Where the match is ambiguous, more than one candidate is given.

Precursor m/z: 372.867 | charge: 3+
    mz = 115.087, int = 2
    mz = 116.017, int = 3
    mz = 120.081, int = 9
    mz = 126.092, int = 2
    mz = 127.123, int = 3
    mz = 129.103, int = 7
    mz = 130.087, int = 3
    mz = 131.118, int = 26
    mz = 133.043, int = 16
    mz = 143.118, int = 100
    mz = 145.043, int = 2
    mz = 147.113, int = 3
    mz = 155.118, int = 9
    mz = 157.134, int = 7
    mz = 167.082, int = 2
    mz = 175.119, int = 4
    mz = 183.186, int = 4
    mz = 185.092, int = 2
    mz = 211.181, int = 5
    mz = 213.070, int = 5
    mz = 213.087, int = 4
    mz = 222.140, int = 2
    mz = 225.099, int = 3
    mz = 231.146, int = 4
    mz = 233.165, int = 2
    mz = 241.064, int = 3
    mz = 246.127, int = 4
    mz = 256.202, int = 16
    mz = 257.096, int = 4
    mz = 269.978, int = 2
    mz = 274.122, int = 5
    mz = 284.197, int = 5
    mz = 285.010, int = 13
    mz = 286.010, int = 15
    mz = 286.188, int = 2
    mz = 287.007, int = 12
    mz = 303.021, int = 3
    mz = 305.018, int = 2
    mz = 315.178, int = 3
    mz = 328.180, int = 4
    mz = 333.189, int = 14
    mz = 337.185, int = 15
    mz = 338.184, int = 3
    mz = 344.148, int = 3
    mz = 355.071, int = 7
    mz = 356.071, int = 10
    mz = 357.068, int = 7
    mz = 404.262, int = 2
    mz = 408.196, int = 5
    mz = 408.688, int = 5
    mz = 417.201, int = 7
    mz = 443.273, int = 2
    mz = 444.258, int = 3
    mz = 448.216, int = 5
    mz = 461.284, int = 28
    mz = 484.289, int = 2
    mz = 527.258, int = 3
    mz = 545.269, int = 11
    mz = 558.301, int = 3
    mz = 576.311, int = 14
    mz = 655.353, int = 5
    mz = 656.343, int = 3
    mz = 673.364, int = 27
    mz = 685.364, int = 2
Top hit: (cam)-LLC(cam)PDGTRK
Est. probability: 70%
Neutral mass: 1115.579 Da
Annotation: y1-H2O (129.103) | y1-NH3 (130.087) | C(cam) immonium (133.043) | a1 (143.118) | y1 (147.113) | internal-PD-CO (185.092) | internal-PD (213.087) | y4-H2O 2+ (222.140) | y4 2+ (231.146) | internal-LC(cam)-CO (246.127) | a2 (256.202) | internal-LC(cam) (274.122) | b2 (284.197) | y2-NH3 (286.188) | internal-GTR (315.178) | y6-H2O 2+ (328.180) | y6 2+ (337.185) | y3 (404.262) | y7-H2O 2+ (408.196) | y7-NH3 2+ (408.688) | y7 2+ (417.201) | y4-H2O (443.273) | y4-NH3 (444.258) | y4 (461.284) | internal-PDGTR (527.258) | y5-H2O (558.301) | y5 (576.311) | y6-H2O (655.353) | y6-NH3 (656.343) | y6 (673.364)

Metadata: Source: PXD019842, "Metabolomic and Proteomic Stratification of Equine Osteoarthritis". Sampled organism(s): Equus caballus. The sample: material: synovial fluid; extract: native (no depletion). Protein digestion was performed with trypsin. Acquisition was done on Q Exactive.